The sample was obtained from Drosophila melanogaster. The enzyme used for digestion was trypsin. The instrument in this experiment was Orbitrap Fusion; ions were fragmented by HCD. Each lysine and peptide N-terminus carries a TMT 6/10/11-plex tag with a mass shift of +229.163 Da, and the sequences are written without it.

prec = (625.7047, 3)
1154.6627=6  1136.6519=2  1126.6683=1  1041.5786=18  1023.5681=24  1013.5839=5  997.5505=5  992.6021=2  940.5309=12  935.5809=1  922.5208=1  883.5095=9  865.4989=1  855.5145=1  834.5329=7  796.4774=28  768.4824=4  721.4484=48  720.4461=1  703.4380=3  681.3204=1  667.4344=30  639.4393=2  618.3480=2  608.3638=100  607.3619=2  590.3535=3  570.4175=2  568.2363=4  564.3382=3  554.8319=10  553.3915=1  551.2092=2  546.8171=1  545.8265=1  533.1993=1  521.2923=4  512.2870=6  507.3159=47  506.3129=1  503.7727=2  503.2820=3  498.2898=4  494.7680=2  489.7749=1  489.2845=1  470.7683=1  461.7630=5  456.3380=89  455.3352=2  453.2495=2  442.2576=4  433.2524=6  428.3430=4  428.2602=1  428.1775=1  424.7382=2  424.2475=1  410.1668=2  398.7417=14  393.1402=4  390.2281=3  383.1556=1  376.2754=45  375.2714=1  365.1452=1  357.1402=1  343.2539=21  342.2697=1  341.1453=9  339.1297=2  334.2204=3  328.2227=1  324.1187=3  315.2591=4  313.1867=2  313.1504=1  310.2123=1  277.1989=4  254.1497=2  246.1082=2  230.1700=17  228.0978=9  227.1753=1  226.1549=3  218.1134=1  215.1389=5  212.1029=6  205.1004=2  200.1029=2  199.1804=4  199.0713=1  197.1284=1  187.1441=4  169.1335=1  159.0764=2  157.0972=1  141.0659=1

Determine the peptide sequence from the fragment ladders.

In neutral form, the 3+ precursor at m/z 625.7047 has a mass of 1874.092 Da.

Stepping through the y ions from the C-terminus, beginning from water plus a proton (19.018):
y1 376.2754: +357.2576 = K(+229.16)
y2 507.3159: +131.0405 = M
y3 608.3638: +101.0479 = T
y4 721.4484: +113.0846 = L/I
y5 834.5329: +113.0845 = L/I
y6 935.5809: +101.0480 = T
y7 992.6021: +57.0212 = G
Gap between the last y ion and the whole peptide (MH+): 882.50 = an open gap

Take a proton (1.007) as the start and read the b series from the N-terminus:
b1 343.2539: +342.2466 = L/I with the terminal +229.16
b2 456.3380: +113.0841 = L/I
b3 553.3915: +97.0535 = P
b4 667.4344: +114.0429 = N
b5 796.4774: +129.0430 = E
b6 883.5095: +87.0321 = S
b7 940.5309: +57.0214 = G
b8 1041.5786: +101.0477 = T
b9 1154.6627: +113.0841 = L/I

For the matched peptide, IIPNESGTLITMK, the calculated mass is 1874.095 Da. The ladders do not distinguish L from I.

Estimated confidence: confident, 99%
Peaks accounted for: 141.0659 (GT-18 internal); 159.0764 (GT internal); 187.1441 (TL-28 internal); 197.1284 (TL-18 internal); 199.1804 (LI-28 internal); 212.1029 (PN internal); 215.1389 (TL internal); 227.1753 (LI internal); 228.0978 (SGT-18 internal); 230.1700 (whole tag); 246.1082 (SGT internal); 310.2123 (TLI-18 internal); 315.2591 (a(1)); 328.2227 (TLI internal); 341.1453 (PNE internal); 343.2539 (b(1)); 376.2754 (y(1)); 428.1775 (PNES internal); 428.3430 (a(2)); 456.3380 (b(2)); 507.3159 (y(2)); 553.3915 (b(3)); 590.3535 (y(3)-18); 608.3638 (y(3)); 639.4393 (a(4)); 667.4344 (b(4)); 703.4380 (y(4)-18); 721.4484 (y(4)); 768.4824 (a(5)); 796.4774 (b(5)); 834.5329 (y(5)); 855.5145 (a(6)); 865.4989 (b(6)-18); 883.5095 (b(6)); 922.5208 (b(7)-18); 935.5809 (y(6)); 940.5309 (b(7)); 992.6021 (y(7)); 1013.5839 (a(8)); 1023.5681 (b(8)-18); 1041.5786 (b(8)); 1126.6683 (a(9)); 1136.6519 (b(9)-18); 1154.6627 (b(9))